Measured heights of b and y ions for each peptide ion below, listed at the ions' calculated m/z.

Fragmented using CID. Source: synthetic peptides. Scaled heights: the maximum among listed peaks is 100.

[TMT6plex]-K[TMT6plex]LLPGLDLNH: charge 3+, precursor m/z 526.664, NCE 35
[156.077, 4%][y1] [270.120, 2%][y2] [294.218, 3%][b1++] [350.760, 10%][b2++] [383.204, 7%][y3]
[407.302, 36%][b3++] [455.828, 1%][b4++] [484.339, 4%][b5++] [496.282, 1%][y9++] [540.881, 4%][b6++]
[598.394, 93%][b7++] [611.315, 2%][y5] [654.936, 17%][b8++] [700.512, 1%][b2] [711.958, 100%][b9++]
[765.389, 10%][y7] [813.596, 6%][b3]

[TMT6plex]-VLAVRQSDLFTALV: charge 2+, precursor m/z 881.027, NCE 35
[329.239, 2%][b1] [442.323, 2%][b2] [513.360, 3%][b3] [550.324, 20%][y5] [606.369, 5%][b9++]
[612.428, 3%][b4] [679.903, 14%][b10++] [716.912, 3%][y13++] [730.427, 36%][b11++] [765.946, 100%][b12++]
[768.529, 2%][b5] [822.488, 79%][b13++] [983.620, 1%][b7] [1098.647, 5%][b8] [1149.626, 2%][y10]
[1211.731, 4%][b9] [1248.695, 2%][y11] [1319.732, 2%][y12] [1358.799, 5%][b10] [1432.816, 4%][y13]
[1459.847, 1%][b11] [1530.884, 3%][b12]

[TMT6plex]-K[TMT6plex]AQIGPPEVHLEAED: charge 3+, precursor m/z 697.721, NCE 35
[329.736, 1%][b2++] [393.766, 5%][b3++] [450.308, 6%][b4++] [478.818, 11%][b5++] [527.345, 3%][b6++]
[576.251, 3%][y5] [640.392, 54%][b8++] [653.320, 100%][y12++] [689.927, 15%][b9++] [713.310, 3%][y6]
[758.456, 33%][b10++] [786.524, 1%][b3] [812.378, 5%][y7] [814.998, 12%][b11++] [879.519, 4%][b12++]
[899.608, 2%][b4] [956.629, 3%][b5] [1135.527, 1%][y10]

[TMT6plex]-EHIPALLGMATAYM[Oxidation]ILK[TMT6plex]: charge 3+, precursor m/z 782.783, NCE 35
[359.213, 1%][b1] [375.243, 4%][y4++] [376.276, 64%][y1] [389.226, 4%][b5++] [445.768, 6%][b6++]
[456.775, 3%][y5++] [489.360, 53%][y2] [496.272, 1%][b2] [502.311, 7%][b7++] [530.821, 15%][b8++]
[542.817, 3%][y7++] [578.336, 2%][y8++] [596.341, 15%][b9++] [602.444, 27%][y3] [609.356, 10%][b3]
[631.860, 29%][b10++] [643.856, 2%][y9++] [672.367, 1%][y10++] [682.384, 18%][b11++] [717.902, 19%][b12++]
[728.909, 1%][y11++] [749.479, 28%][y4] [785.451, 2%][y12++] [799.434, 13%][b13++] [869.496, 2%][y14++]
[872.952, 33%][b14++] [890.530, 3%][b6] [912.543, 52%][y5] [929.494, 58%][b15++] [983.580, 15%][y6]
[986.036, 100%][b16++] [994.567, 8%][y16++] [1003.614, 9%][b7] [1060.635, 2%][b8] [1084.627, 11%][y7]
[1155.665, 4%][y8] [1191.676, 2%][b9] [1262.713, 3%][b10] [1343.726, 2%][y10] [1363.760, 2%][b11]
[1434.798, 2%][b12]

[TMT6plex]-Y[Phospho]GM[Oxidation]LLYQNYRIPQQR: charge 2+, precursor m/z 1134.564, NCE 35
[473.200, 7%][b1] [528.289, 100%][y4] [530.221, 6%][b2] [601.823, 2%][y9++] [641.373, 20%][y5]
[677.257, 4%][b3] [790.341, 11%][b4] [796.439, 1%][y12++] [797.474, 10%][y6] [814.381, 2%][b10++]
[870.923, 5%][b11++] [898.467, 19%][y14++] [903.425, 18%][b5] [919.449, 2%][b12++] [960.537, 15%][y7]
[983.478, 4%][b13++] [1047.508, 27%][b14++] [1066.488, 29%][b6] [1074.580, 16%][y8] [1194.547, 5%][b7]
[1202.639, 11%][y9] [1308.590, 5%][b8] [1365.702, 17%][y10] [1471.653, 9%][b9] [1478.786, 7%][y11]
[1591.870, 3%][y12] [1627.754, 7%][b10] [1738.906, 2%][y13] [1740.838, 43%][b11] [1795.927, 4%][y14]

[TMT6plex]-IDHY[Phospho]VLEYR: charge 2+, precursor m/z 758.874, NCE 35
[338.182, 66%][y2] [340.192, 1%][y5++] [343.254, 22%][b1] [419.689, 6%][b4++] [458.281, 100%][b2]
[467.225, 6%][y3] [469.223, 7%][b5++] [525.765, 7%][b6++] [530.237, 3%][y7++] [580.309, 6%][y4]
[587.750, 6%][y8++] [590.286, 18%][b7++] [595.340, 9%][b3] [671.818, 6%][b8++] [679.377, 13%][y5]
[838.370, 8%][b4] [922.407, 5%][y6] [937.438, 7%][b5] [1050.522, 9%][b6] [1059.466, 74%][y7]
[1174.493, 29%][y8] [1179.565, 52%][b7] [1342.628, 12%][b8]

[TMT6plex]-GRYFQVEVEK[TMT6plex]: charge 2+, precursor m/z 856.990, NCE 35
[287.192, 3%][b1] [376.276, 98%][y1] [441.245, 2%][b5++] [443.293, 16%][b2] [490.779, 3%][b6++]
[505.318, 40%][y2] [554.316, 1%][y7++] [555.301, 16%][b7++] [604.387, 96%][y3] [606.356, 7%][b3]
[669.356, 34%][b9++] [713.898, 6%][y9++] [733.429, 41%][y4] [753.424, 15%][b4] [832.498, 26%][y5]
[881.483, 16%][b5] [960.556, 12%][y6] [980.552, 20%][b6] [1107.625, 20%][y7] [1109.594, 96%][b7]
[1208.662, 28%][b8] [1270.688, 38%][y8] [1337.705, 100%][b9] [1426.789, 2%][y9]

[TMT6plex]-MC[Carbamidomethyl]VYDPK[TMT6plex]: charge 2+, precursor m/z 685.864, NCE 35
[473.328, 100%][y2] [521.241, 5%][b2] [588.355, 1%][y3] [620.310, 5%][b3] [751.419, 2%][y4]
[783.373, 4%][b4] [850.487, 1%][y5] [898.400, 68%][b5] [1010.518, 2%][y6]